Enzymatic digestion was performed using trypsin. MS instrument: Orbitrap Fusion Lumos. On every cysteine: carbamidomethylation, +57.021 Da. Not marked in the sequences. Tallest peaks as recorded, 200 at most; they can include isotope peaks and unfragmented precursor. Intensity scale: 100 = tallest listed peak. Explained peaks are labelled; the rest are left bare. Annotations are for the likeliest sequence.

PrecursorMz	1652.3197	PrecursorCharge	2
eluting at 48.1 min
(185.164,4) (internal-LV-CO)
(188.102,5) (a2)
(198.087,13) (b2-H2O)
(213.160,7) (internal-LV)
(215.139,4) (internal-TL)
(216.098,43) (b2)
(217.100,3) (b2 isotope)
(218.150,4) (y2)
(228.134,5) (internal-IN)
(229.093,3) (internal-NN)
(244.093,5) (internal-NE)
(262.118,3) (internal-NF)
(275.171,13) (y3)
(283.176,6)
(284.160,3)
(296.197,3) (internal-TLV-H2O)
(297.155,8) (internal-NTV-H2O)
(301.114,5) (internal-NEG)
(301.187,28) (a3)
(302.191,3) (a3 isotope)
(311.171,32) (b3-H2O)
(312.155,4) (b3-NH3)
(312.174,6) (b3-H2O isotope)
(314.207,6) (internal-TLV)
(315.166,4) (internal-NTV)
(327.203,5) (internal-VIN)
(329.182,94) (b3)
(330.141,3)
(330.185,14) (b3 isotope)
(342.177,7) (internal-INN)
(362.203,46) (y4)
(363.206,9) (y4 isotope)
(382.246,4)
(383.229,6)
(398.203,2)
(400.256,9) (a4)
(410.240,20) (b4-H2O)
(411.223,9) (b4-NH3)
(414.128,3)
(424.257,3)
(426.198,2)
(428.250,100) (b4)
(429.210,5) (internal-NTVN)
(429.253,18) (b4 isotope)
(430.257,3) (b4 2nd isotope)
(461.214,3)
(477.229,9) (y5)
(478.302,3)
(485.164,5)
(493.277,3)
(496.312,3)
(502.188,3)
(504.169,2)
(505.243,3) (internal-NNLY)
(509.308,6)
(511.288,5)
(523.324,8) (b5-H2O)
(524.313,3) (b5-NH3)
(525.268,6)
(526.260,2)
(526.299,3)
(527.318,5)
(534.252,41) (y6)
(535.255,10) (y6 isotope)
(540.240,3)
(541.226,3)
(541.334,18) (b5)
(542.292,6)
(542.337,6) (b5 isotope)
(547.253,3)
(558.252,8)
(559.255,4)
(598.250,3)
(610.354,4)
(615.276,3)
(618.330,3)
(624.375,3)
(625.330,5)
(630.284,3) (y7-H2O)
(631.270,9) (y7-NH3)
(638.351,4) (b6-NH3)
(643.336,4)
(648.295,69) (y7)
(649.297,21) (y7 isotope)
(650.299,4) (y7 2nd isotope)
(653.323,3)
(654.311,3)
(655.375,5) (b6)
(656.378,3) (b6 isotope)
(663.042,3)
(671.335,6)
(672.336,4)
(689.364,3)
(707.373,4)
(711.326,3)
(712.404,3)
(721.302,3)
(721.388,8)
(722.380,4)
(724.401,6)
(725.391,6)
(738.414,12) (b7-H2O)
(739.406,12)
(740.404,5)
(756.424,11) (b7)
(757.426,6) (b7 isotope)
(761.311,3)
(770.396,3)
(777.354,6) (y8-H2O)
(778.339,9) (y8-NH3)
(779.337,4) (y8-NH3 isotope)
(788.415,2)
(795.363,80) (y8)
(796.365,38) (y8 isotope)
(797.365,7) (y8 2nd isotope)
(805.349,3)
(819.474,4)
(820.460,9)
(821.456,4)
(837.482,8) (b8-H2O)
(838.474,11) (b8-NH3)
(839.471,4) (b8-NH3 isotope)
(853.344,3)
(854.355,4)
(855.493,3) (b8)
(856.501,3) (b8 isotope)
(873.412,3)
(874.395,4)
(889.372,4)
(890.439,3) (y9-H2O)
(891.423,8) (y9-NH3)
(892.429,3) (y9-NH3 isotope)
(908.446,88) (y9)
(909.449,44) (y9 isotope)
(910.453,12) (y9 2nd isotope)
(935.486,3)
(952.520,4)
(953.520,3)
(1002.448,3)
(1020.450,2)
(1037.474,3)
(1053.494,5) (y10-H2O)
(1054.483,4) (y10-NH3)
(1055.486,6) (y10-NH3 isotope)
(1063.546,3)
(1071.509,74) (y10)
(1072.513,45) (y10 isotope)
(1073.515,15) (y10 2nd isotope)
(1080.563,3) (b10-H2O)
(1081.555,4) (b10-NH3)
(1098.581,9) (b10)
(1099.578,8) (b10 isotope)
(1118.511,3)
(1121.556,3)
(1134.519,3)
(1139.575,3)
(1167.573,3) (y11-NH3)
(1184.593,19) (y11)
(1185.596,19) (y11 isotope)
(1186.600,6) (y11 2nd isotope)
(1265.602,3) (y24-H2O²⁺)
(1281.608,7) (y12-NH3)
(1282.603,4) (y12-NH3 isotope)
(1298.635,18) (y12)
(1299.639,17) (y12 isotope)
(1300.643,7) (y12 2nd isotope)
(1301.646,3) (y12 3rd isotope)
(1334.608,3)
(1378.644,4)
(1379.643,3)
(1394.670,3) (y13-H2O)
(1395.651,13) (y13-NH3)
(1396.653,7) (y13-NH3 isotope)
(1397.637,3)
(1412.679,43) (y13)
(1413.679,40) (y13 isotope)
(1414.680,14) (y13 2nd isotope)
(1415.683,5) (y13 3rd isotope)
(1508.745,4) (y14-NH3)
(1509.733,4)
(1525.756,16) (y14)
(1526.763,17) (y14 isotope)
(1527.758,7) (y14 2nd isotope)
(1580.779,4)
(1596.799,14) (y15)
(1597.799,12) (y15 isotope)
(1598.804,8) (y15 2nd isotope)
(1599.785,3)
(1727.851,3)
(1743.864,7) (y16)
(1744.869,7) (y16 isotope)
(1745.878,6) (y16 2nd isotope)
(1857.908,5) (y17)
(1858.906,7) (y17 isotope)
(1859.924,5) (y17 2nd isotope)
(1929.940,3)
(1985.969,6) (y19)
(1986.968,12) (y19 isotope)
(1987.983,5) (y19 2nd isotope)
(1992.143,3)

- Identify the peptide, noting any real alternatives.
  1. NTLVINTVNEGYGANFAINNLYLFNGDSGAK	0.99

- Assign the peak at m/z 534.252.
  m/z 534.252: y6, the last 6 residues (GDSGAK), charge 1+.

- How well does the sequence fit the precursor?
  Error +1.2 ppm vs. calculated m/z 1652.3177.

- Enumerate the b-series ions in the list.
  b2, b3, b4, b5, b6, b7, b8 and b10.